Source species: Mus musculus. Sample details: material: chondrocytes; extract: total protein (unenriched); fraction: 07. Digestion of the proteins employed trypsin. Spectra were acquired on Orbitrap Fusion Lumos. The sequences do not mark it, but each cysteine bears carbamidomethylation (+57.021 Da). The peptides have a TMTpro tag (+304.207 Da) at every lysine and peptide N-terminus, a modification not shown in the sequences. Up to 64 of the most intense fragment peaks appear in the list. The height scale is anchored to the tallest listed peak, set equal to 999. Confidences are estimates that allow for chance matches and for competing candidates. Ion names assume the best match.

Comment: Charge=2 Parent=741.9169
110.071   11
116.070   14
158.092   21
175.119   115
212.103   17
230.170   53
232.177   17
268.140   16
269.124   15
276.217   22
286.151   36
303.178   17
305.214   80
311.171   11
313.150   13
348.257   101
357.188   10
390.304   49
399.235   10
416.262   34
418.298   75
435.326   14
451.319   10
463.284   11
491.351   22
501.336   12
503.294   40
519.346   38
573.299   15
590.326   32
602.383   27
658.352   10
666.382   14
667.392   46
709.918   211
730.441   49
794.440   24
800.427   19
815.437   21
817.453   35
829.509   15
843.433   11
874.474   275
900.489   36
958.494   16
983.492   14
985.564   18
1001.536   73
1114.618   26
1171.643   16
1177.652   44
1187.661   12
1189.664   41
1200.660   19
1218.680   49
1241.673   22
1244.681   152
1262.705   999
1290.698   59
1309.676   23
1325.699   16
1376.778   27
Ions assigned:
175.119: y1
303.178: y2
416.262: y3
503.294: y4
590.326: y5
817.453: y7
418.298: b1
519.346: b2
666.382: b3
794.440: b4
158.092: y1-17
286.151: y2-17
399.235: y3-17
573.299: y5-17
800.427: y7-17
900.489: y8-64
1001.536: y9-64
501.336: b2-18
602.383: b3-64
730.441: b4-64
829.509: b5-64
1290.698: b9-18
390.304: a1
491.351: a2
709.918: precursor-64(2+)
305.214: intact tag
Top hit: LTM[Oxidation]QVSSLQR
How sure: 99%
Theoretical neutral mass: 1481.8197 Da
Intensity explained: 35%
Bond coverage: 9 of 9
Species: Mus musculus
Order not fixed by the main ion series: none